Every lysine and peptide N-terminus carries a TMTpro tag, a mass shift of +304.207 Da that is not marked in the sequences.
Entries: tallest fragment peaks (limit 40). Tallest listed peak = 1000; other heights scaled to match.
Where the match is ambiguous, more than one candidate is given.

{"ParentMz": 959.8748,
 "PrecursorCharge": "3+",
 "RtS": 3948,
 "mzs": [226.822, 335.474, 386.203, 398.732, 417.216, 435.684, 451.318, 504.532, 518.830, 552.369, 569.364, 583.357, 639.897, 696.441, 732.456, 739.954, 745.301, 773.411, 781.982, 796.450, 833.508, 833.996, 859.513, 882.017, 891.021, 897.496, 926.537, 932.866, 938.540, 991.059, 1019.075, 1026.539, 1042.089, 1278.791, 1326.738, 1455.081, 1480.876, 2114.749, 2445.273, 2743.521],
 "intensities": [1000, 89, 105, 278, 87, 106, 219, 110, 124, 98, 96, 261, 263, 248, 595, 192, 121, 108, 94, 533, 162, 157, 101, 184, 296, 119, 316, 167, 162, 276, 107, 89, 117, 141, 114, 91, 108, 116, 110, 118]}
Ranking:
1. EGKLEILSTSNAETPM[+15.9949]TK [near certain]
Calculated mass: 2876.5987 Da | Share of listed intensity explained: 61% | Bonds covered: 12 of 17 | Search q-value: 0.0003 | Precursor neutral mass: 2876.603 Da | Order taken from the database: E1-L4, T9-S10, P15-M16
Fragment annotation: 451.318 y1 +K, 552.369 y2 +T, 796.450 y4 +PM[+15.9949], 398.732 y4²⁺, 897.496 y5 +T, 1026.539 y6 +E, 518.830 b4²⁺, 583.357 b5²⁺ +E, 1278.791 b6 +I, 639.897 b6²⁺, 696.441 b7²⁺ +L, 739.954 b8²⁺ +S, 833.996 b10²⁺ +TS, 891.021 b11²⁺ +N, 926.537 b12²⁺ +A, 991.059 b13²⁺ +E, 732.456 y4-CH4SO, 833.508 y5-CH4SO, 882.017 b11-H2O²⁺, 938.540 prec-CH4SO³⁺

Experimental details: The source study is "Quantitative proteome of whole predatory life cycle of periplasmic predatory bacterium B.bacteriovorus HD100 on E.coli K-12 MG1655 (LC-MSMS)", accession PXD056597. The sample was sourced from Bdellovibrio bacteriovorus HD100. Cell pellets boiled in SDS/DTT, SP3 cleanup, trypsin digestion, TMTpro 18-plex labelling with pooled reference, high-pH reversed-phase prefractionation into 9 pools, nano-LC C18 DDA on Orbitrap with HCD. The sample: strain: HD100 and K-12 MG1655; material: cell pellet; genotype: wild type; medium: Ca/HEPES buffer. The proteins underwent trypsin digestion. Instrument = Orbitrap Fusion Lumos.